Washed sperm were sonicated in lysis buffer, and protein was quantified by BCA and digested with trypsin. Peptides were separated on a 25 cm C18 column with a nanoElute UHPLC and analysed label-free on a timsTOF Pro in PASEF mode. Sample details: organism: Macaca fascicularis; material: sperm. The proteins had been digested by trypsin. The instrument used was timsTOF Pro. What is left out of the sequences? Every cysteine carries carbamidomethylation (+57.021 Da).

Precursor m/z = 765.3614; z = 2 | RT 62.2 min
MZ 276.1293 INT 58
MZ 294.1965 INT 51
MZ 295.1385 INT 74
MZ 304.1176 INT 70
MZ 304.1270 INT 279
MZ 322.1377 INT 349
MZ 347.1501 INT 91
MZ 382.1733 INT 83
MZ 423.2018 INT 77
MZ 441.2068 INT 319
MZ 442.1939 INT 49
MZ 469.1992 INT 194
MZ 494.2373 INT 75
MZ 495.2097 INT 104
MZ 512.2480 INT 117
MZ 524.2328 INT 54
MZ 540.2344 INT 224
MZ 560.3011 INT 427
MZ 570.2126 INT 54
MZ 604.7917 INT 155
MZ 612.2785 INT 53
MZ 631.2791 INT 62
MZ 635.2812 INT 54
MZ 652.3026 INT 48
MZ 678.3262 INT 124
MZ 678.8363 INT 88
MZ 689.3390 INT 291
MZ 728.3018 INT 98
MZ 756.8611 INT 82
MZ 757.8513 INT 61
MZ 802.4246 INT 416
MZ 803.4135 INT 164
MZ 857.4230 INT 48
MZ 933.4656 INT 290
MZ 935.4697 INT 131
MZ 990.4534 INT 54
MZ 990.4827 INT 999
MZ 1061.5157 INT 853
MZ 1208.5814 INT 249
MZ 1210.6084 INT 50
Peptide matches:
1) SSFFAGMLEGELNK, 99%
Modifications: none | Chemical formula: C68H104N16O22S | Precursor mass error: -9.8 ppm | Intensity explained: 81% | Bond coverage: 8 of 13 | Measured neutral mass: 1528.708 Da | Order not shown by the fragments: G10-K14
Ion assignments: 990.48 (y9); 1061.52 (y10); 560.30 (y5); 802.42 (y7); 322.14 (b3); 441.21 (a4); 689.34 (y6); 933.47 (y8); 304.13 (b3-H2O); 1208.58 (y11); 540.23 (b5); 469.20 (b4); 604.79 (y11^2+); 678.33 (y12^2+); 512.25 (a5); 728.30 (b7); 382.17 (int SFF); 756.86 (precursor-NH3^2+); 423.20 (int FFAG); 295.14 (int FF); 276.13 (int FAG)